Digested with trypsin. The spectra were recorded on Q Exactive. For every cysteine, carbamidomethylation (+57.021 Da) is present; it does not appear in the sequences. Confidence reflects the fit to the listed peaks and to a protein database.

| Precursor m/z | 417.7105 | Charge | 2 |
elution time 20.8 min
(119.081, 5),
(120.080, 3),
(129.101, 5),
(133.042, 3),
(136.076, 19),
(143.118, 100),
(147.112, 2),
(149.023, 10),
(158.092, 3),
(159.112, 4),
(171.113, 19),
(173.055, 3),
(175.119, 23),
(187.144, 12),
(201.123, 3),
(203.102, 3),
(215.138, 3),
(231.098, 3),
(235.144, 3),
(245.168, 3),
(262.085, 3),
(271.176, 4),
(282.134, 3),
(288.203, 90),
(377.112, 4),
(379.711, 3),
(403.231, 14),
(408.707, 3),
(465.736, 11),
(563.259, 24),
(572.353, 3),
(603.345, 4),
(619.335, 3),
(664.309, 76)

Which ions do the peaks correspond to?
- a2+, 143.118
- y2+, 288.203
- y5+, 664.309
- y4+, 563.259
- y1+, 175.119
- b2+, 171.113
- y3+, 403.231
- int. IT-CO, 187.144
- int. TCD, 377.112
- y2-NH3+, 271.176
- y4++, 282.134
- y1-NH3+, 158.092
- p-H2O++, 408.707
- int. IT, 215.138
- immonium C(cam), 133.042
- int. TC, 262.085

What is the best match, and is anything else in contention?
- GITCDIR | 0.99

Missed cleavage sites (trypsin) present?
No site was missed.

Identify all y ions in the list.
y1, y2, y3, y4 and y5.

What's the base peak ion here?
It is a2+ at m/z 143.118: the first 2 residues (GI), charge 1+, minus CO.

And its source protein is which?
Multidrug resistance-associated protein 1 (ABCC2, A0A8C0T222), residues 1318 to 1324 (other genes whose proteins hold it: 1).